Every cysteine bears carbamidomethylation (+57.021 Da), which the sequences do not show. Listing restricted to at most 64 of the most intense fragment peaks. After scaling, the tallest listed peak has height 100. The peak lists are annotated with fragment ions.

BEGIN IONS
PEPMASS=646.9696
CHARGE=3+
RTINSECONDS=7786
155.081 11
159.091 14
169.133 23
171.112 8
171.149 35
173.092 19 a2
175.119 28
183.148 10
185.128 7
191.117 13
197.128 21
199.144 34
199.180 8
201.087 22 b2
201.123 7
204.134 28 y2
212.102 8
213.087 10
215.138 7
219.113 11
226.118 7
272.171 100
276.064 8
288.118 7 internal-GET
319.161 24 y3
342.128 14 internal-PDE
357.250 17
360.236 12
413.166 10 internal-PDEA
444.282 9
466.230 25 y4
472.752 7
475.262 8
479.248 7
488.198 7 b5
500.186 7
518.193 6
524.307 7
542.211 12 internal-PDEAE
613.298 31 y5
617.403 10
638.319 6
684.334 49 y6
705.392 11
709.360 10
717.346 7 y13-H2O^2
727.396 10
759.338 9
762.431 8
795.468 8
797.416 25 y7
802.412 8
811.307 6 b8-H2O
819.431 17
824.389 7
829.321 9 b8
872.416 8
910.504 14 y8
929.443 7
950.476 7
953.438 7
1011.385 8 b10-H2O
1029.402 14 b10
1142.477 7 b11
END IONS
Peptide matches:
* AEGETPDEAELLAFFDGK (0.99)
Modifications: none; Elemental formula: C86H127N19O32; Calculated mass: 1937.8895 Da; Cleavages seen: 10 of 17; From protein: 3-methylmercaptopropionyl-CoA ligase (dmdB, Q5LRT0); Position in protein: 483-500; Organism: Ruegeria pomeroyi; Residues whose order the peaks leave open: A1-E2, G3-T5, P6-E8, A9-E10, G17-K18
Probable co-eluting peptide: QICDLELLMNGGFSPLK/3 at m/z 645.66, with y3 = 357.250; y4 = 444.282; y7 = 705.392; b6 = 759.338; y8 = 819.431; b7 = 872.416; y9 = 950.476

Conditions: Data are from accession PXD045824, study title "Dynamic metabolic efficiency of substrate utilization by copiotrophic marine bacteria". Species listed for the study: Alteromonas macleodii and Ruegeria pomeroyi DSS-3. Experimental condition: strain: DSS-3; material: cells; medium: glucose + acetate. The proteins had been digested by trypsin. Data were collected on Orbitrap Fusion.